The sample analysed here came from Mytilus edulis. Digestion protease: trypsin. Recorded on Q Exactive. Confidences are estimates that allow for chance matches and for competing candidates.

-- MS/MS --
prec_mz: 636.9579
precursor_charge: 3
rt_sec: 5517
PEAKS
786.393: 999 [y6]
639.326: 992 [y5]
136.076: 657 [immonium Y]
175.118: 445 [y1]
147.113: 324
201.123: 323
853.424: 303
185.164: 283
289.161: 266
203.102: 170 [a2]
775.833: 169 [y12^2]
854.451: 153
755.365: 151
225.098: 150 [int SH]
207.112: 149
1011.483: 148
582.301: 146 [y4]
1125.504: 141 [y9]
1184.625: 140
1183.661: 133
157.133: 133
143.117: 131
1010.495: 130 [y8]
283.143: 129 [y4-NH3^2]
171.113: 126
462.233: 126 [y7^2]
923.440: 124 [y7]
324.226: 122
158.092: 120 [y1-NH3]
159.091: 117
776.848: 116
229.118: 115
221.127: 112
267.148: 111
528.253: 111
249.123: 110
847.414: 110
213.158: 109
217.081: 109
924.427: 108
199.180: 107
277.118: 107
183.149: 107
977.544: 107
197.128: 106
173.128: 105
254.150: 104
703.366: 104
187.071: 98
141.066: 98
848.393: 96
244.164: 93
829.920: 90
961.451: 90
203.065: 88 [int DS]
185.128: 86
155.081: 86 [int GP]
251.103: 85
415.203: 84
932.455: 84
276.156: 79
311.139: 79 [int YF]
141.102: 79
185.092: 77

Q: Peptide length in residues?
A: It has 15 residues.

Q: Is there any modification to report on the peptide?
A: No, none to report.

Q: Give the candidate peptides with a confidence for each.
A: TEKDYFDSHFGPFYR (almost certain)

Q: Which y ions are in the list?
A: y1, y4, y5, y6, y7, y8, y9 and y12.